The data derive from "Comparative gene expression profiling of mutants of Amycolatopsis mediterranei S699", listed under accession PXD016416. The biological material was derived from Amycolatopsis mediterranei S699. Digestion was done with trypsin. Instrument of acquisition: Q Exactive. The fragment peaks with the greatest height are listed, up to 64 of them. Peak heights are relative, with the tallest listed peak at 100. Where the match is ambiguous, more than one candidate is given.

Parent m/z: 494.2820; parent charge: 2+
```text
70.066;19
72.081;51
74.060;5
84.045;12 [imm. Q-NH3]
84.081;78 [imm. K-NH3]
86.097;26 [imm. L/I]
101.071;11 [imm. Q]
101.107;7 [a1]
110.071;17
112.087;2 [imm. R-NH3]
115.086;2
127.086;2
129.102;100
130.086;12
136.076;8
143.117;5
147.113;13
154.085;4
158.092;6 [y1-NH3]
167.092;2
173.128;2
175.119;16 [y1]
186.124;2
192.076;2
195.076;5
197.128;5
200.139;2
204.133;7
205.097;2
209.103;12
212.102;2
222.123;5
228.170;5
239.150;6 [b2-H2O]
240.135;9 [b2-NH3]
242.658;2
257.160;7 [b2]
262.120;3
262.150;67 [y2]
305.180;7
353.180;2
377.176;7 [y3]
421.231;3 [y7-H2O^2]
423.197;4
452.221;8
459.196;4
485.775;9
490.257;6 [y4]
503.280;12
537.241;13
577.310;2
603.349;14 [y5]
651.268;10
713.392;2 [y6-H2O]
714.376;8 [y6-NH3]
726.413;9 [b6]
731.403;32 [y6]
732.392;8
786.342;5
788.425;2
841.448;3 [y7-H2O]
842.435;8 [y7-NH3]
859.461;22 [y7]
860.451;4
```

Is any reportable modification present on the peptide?
Nope.

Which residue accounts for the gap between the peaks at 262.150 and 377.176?
The step is 115.026; aspartate (D) has residue mass 115.027 and matches it.

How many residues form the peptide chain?
8 residues in total.

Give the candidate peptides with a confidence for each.
KQQLIDSR
P(correct): 0.99
Alternative assignments: none

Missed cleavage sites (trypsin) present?
Yes: after K1 (1 in all).

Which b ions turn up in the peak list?
b2 and b6.

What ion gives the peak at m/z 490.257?
m/z 490.257 is identified as y4, representing the last 4 residues (IDSR), charge 1+.

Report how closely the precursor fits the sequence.
Theoretical m/z = 494.2827, thus error = -1.5 ppm.